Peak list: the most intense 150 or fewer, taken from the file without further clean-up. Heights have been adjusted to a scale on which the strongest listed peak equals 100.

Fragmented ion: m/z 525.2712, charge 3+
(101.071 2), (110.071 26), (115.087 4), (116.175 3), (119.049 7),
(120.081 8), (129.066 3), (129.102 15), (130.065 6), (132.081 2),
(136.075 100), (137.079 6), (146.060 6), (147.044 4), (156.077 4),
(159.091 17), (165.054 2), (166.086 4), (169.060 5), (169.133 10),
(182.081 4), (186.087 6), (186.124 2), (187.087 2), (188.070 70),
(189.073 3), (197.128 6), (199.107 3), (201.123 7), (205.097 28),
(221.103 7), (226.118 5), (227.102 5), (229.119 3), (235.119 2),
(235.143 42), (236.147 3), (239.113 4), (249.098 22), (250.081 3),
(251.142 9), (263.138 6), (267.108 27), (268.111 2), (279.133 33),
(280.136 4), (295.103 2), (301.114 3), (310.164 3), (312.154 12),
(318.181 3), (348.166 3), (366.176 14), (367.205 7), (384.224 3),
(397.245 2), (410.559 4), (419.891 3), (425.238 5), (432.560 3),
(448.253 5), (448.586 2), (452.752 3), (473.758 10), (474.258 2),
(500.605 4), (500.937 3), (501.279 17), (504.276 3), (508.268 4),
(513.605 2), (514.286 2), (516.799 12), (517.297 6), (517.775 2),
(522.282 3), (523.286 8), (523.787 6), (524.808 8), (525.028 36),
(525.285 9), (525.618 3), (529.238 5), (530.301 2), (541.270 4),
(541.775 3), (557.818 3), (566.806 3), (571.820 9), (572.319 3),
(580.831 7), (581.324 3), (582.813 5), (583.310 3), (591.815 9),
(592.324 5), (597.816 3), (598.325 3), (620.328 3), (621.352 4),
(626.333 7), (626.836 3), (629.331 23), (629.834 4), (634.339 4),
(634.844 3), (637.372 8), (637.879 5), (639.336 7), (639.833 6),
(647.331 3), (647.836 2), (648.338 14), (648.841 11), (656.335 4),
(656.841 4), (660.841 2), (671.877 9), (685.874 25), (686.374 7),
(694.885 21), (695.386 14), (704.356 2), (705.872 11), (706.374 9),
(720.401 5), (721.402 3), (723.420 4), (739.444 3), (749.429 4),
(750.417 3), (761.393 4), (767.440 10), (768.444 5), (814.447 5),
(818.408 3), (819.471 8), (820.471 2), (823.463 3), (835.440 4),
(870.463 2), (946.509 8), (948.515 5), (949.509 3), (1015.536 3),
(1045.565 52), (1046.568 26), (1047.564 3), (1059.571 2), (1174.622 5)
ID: YVEHPEVARLTPY
Reliability: secure
Competing matches: none close
Elemental formula: C73H108N18O21 | Theoretical neutral mass: 1572.7936 Da | Protein: Probable ATP-dependent RNA helicase DDX17 (DDX17, Q92841) | Residues: 135-147 | Taxon: Homo sapiens | Order taken from the database: A8-R9
Interpreted peaks:
- immonium H, 110.071
- immonium Y, 136.075
- immonium Y 13C, 137.079
- y1, 182.081
- a2, 235.143
- a2 13C, 236.147
- b2, 263.138
- y2, 279.133
- y2 13C, 280.136
- VEH-H2O internal, 348.166
- VEH internal, 366.176
- y9-H2O²⁺, 514.286
- y9²⁺, 523.286
- y9²⁺ 13C, 523.787
- b4, 529.238
- b9²⁺, 541.270
- b9²⁺ 13C, 541.775
- y10-H2O²⁺, 582.813
- y10-H2O²⁺ 13C, 583.310
- y10²⁺, 591.815
- b10²⁺, 597.816
- b11-H2O²⁺, 639.336
- b11-H2O²⁺ 13C, 639.833
- y11-H2O²⁺, 647.331
- y11-H2O²⁺ 13C, 647.836
- b11²⁺, 648.338
- b11²⁺ 13C, 648.841
- y11²⁺, 656.335
- y11²⁺ 13C, 656.841
- y12²⁺, 705.872
- y12²⁺ 13C, 706.374
- y6, 720.401
- y6 13C, 721.402
- y7, 819.471
- y7 13C, 820.471
- y8, 948.515
- y9, 1045.565
- y9 13C, 1046.568
- y9 13C2, 1047.564

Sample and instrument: Sample: Homo sapiens. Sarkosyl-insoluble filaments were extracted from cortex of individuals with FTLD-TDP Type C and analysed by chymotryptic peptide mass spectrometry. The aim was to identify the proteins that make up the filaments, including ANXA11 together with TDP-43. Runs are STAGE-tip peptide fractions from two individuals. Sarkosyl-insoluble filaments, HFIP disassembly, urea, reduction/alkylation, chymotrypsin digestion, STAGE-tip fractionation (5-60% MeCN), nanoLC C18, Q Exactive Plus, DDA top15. The protein sample was treated with chymotrypsin for digestion. Fragmentation: HCD; instrument: Q Exactive Plus.